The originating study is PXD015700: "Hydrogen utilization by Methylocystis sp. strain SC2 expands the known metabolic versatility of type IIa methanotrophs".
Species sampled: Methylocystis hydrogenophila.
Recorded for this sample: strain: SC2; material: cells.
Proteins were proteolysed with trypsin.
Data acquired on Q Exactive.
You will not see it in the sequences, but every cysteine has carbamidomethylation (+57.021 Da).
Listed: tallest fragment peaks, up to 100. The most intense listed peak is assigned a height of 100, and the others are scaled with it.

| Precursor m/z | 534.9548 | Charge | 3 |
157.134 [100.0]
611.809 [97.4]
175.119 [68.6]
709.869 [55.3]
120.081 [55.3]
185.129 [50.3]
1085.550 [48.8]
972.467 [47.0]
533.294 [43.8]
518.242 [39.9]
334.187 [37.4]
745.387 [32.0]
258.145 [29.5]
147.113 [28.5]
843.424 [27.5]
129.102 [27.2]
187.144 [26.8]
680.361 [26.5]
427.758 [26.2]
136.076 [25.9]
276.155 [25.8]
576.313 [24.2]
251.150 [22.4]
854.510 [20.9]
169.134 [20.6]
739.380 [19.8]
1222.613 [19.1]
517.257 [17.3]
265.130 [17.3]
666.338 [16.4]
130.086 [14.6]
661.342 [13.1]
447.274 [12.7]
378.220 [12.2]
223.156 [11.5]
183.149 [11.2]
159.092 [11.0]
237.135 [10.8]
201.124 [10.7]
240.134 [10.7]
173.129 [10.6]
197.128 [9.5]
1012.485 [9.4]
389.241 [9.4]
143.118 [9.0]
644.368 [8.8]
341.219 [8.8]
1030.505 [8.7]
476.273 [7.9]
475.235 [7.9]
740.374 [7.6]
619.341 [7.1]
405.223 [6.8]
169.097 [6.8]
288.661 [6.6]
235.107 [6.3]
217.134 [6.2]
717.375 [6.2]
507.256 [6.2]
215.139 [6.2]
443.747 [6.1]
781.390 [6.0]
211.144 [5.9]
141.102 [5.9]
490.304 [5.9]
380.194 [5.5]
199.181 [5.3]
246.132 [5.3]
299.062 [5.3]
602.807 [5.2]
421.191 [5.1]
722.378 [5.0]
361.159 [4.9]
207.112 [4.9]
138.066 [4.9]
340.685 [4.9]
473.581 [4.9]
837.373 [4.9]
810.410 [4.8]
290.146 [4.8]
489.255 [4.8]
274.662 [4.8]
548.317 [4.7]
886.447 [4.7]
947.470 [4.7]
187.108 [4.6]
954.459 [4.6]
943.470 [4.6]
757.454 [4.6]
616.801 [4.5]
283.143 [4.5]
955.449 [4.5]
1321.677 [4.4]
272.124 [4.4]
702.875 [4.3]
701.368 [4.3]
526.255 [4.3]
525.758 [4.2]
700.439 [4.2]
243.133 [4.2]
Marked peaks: y1 +K at 147.113, y2 +E at 276.155, y3 +I at 389.241, y4 +S at 476.273, y5 +G at 533.294, y6 +F at 680.361, y6 2+ at 340.685, y7 +Y at 843.424, y8 +E at 972.467, y9 +L at 1085.550, y10 +H at 1222.613, y10 2+ at 611.809, y11 +V at 1321.677, y11 2+ at 661.342, y12 2+ +P at 709.869, y12 3+ at 473.581, y13 2+ +A at 745.387, b2 +IA at 185.129, y1-H2O at 129.102, y1-NH3 at 130.086, y2-H2O at 258.145, y8-H2O at 954.459, y8-NH3 at 955.449, y10-H2O 2+ at 602.807, a2 at 157.134, int AP-CO at 141.102, int AP at 169.097, int PV-CO at 169.134, int SI-CO at 173.129, int PV at 197.128, int SI at 201.124, int LE-CO at 215.139, int HL-CO at 223.156, int VH at 237.135, int LE at 243.133, int HL at 251.150, int PVH at 334.187, int HLE at 380.194, int APVH at 405.223, int PVHL at 447.274, int PVHLE at 576.313, int PVHLEY at 739.380, F immonium at 120.081, Y immonium at 136.076
Candidate: IAPVHLEYFGSIEK
Assignment confidence: 99%
PTMs: none
Molecular formula: C76H115N17O21
Intensity explained: 66%
Observed mass: 1601.843 Da